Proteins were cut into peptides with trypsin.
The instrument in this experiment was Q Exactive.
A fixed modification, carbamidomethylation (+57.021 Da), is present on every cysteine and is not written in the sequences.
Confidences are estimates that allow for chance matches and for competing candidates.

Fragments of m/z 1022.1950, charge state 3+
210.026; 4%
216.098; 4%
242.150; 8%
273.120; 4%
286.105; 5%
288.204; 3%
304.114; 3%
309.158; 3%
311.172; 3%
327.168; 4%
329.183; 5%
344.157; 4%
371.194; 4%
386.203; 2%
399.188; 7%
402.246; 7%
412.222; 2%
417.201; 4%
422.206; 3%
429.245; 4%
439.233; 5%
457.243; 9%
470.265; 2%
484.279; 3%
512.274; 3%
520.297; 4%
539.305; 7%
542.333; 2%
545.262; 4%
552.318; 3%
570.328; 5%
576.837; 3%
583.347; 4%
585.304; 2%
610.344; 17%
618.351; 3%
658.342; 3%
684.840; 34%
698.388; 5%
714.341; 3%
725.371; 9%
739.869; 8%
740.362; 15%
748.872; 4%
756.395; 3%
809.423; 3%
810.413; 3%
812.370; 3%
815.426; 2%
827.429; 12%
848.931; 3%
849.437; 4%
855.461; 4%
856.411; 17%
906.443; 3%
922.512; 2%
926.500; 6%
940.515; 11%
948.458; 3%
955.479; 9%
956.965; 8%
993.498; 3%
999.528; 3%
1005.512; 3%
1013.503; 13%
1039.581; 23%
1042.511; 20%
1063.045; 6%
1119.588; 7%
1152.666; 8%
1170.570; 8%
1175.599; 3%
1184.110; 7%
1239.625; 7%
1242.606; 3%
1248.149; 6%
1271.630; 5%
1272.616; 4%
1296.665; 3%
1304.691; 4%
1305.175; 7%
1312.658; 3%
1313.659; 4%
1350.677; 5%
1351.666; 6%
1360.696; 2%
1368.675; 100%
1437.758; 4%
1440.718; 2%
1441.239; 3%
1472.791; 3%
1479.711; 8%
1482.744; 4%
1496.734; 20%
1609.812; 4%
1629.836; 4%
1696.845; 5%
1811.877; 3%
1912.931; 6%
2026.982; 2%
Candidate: IAGSQLQELVITDSIQPTQSVMDAHNIR - very strong, 99%
Mods: none; Chemical formula: C130H218N38O45S; Theoretical neutral mass: 3063.5659 Da; Mass error: -0.9 ppm; Share of listed intensity explained: 83%; Bonds covered: 25 of 27; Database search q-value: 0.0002; Observed mass: 3063.563 Da; Order not shown by the fragments: I1-A2, I27-R28
Assigned peaks:
216.10 internal SQ
242.15 b3
273.12 internal GSQ
286.11 internal TDS-H2O
288.20 y2
304.11 internal TDS
309.16 internal QPT-H2O
311.17 b4-H2O
327.17 internal QPT
329.18 b4
344.16 internal AGSQ
371.19 internal LQE
386.20 internal GSQL
402.25 y3
417.20 internal ITDS
429.25 a5
439.23 b5-H2O
457.24 b5
470.27 internal QELV
484.28 internal LQEL
539.31 y4
542.33 a6
552.32 b6-H2O
570.33 b6
610.34 y5
684.84 y12²⁺
698.39 b7
725.37 y6
739.87 y13-H2O²⁺
740.36 y13-NH3²⁺
748.87 y13²⁺
809.42 b8-H2O
810.41 b8-NH3
827.43 b8
848.93 y15²⁺
849.44 y15²⁺+i
856.41 y7
906.44 y16²⁺
922.51 b9-H2O
940.52 b9
948.46 y17-NH3²⁺
955.48 y8
956.97 y17²⁺
1013.50 y18²⁺
1039.58 b10
1042.51 y9
1063.05 y19²⁺
1119.59 y20²⁺
1152.67 b11
1170.57 y10
1175.60 y21-NH3²⁺
1184.11 y21²⁺
1239.63 y22-NH3²⁺
1248.15 y22²⁺
1271.63 y11
1304.69 y23²⁺
1350.68 y12-H2O
1351.67 y12-NH3
1368.68 y12
1437.76 b14-H2O
1440.72 y26²⁺
1479.71 y13-NH3
1496.73 y13
1609.81 y14
1696.85 y15
1811.88 y16
1912.93 y17